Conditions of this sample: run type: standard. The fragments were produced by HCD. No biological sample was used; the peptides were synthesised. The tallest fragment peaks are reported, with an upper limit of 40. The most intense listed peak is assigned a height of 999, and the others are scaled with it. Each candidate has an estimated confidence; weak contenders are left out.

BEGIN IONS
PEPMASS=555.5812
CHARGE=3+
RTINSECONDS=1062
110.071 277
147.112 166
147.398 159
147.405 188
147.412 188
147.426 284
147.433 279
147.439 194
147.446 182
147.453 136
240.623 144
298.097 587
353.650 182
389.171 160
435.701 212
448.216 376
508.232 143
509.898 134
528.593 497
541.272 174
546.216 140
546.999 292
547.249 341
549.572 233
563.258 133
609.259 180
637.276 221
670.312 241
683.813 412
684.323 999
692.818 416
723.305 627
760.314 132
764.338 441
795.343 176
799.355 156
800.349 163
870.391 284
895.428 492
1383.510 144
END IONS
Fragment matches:
110.07,immonium H
147.11,y1
298.10,b2
353.65,b6-H2O^2+
389.17,b7-H2O^2+
435.70,y7^2+
508.23,b4
509.90,y13^3+
541.27,y4
549.57,parent-H2O^3+
637.28,b5
670.31,y5
684.32,y12^2+
764.34,y13^2+
795.34,b7
799.36,y6
870.39,y7
Best match: HC(+57.02)PIESAAEEHQEK
Confidence: 0.99
Modified residues: carbamidomethylation on C2 | Calculated monoisotopic mass: 1663.7260 Da | Error: -2.6 ppm | Share of listed intensity explained: 44%